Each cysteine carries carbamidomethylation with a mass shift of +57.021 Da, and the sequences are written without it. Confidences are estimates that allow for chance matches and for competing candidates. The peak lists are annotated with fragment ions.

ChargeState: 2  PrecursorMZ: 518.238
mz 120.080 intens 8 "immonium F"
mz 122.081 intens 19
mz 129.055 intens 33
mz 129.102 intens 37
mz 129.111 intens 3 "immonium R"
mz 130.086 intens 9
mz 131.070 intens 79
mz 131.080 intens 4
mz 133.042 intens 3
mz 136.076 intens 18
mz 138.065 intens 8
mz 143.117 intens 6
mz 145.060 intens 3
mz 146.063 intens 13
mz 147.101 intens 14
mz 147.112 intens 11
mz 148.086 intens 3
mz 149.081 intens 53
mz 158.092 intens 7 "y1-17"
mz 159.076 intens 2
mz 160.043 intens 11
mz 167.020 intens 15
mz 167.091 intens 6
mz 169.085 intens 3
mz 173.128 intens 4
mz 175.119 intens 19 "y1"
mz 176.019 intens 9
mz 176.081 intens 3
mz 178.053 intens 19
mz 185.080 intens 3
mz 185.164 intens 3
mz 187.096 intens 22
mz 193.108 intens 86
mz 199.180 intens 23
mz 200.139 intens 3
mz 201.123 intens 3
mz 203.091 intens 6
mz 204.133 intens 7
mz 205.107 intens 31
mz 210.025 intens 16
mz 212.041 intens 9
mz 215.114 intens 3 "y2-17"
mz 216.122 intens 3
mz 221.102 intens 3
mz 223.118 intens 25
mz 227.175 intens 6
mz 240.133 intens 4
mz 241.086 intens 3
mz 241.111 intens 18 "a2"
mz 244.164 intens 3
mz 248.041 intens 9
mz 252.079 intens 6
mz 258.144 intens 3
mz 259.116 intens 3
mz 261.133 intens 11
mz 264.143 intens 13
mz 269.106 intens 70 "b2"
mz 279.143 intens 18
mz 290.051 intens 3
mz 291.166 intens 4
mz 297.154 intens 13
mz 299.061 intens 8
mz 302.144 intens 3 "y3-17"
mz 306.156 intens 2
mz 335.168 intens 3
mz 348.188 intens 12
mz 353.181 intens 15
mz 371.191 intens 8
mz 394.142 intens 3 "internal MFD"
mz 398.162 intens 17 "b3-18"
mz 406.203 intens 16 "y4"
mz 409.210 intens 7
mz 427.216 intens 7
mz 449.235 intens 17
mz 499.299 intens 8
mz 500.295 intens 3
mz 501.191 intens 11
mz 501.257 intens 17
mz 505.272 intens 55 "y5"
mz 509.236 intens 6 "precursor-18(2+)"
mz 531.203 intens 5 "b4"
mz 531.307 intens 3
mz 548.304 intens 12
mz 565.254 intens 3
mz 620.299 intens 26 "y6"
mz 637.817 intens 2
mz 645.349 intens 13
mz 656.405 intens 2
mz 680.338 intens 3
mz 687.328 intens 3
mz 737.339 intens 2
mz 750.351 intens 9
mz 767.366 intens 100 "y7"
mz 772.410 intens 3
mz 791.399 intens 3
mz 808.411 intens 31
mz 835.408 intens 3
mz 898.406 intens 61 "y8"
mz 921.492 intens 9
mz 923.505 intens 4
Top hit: HMFDVSSGR (secure)
Elemental formula: C43H66N14O14S | Matched intensity: 31% | Protein match: Spermatogenesis-associated protein 20 (Spata20, Q80YT5) | Location: 546-554 | Neutral mass: 1034.461 Da | Residues the ladder does not order: S6-G8

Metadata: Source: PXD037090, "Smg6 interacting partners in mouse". Sample from Mus musculus. Conditions of this sample: material: testis lysate; treatment: immunoprecipitation with anti-SMG7. Protein cleavage by trypsin. Acquired on LTQ Orbitrap Elite with HCD.